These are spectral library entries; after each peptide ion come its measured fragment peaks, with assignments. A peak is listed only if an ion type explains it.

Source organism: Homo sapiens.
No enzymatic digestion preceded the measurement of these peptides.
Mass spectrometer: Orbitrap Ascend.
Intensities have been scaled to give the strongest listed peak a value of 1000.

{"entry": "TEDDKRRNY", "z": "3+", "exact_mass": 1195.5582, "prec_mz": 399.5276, "mz": [136.076, 203.103, 213.087, 231.098, 393.522, 474.737, 591.299, 719.394, 736.421, 834.421, 851.449, 949.449, 966.475, 1077.507, 1095.518], "intensity": [61, 173, 18, 44, 22, 32, 16, 83, 1000, 67, 255, 98, 631, 235, 726], "label": ["imm. Y", "a2", "b2-18", "b2", "prec-18^3+", "y7-18^2+", "y4-17", "y5-17", "y5", "y6-17", "y6", "y7-17", "y7", "y8-18", "y8"]}
Est. probability: 99%

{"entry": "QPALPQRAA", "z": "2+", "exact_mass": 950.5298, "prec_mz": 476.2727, "mz": [271.656, 392.230, 431.748, 542.305, 655.388, 726.425], "intensity": [112, 71, 77, 1000, 86, 386], "label": ["y5^2+", "b4-18", "b8^2+", "y5", "y6", "y7"]}
Est. probability: 99%

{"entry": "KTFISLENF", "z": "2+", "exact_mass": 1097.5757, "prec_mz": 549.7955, "mz": [120.081, 166.086, 472.292, 490.303, 690.418, 819.470, 933.508], "intensity": [1000, 561, 87, 338, 110, 271, 260], "label": ["imm. F", "y1", "b4-18", "b4", "b6", "b7", "b8"]}
Est. probability: 99%

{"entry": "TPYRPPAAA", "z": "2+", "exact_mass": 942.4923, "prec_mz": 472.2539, "mz": [136.076, 161.092, 171.113, 199.108, 329.183, 362.172, 417.224, 426.235, 518.273, 582.335, 615.326, 682.369, 745.400, 755.417, 765.404, 783.416, 842.452, 854.450, 943.496], "intensity": [99, 94, 124, 65, 28, 23, 42, 144, 68, 135, 43, 230, 596, 31, 23, 343, 1000, 247, 198], "label": ["imm. Y", "y2", "a2", "b2", "y4", "b3", "int PYR", "y5", "b4", "y6", "b5", "int PYRPPA", "y7", "a7", "b7-18", "b7", "y8", "b8", "prec"]}
Est. probability: 99%